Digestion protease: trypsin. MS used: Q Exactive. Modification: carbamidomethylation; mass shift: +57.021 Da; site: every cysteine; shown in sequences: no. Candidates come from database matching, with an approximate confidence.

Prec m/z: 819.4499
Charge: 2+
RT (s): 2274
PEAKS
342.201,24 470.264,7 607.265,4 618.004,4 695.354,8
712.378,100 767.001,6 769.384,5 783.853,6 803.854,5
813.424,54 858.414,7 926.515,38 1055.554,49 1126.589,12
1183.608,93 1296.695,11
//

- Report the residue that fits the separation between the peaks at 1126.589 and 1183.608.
  Between the peaks lies a gap of 57.019, matching glycine (G), for which the residue mass is 57.021.

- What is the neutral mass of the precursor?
  The expression (m/z − 1.00728) × 2 evaluates to 1636.885 Da.

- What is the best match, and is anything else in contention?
  DIILGAEITPPSQQR
Posterior probability: 0.99

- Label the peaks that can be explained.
  342.201 = b3, 695.354 = y6-NH3, 712.378 = b7, 813.424 = y7, 926.515 = b9, 1055.554 = y9, 1126.589 = y10, 1183.608 = y11, 1296.695 = y12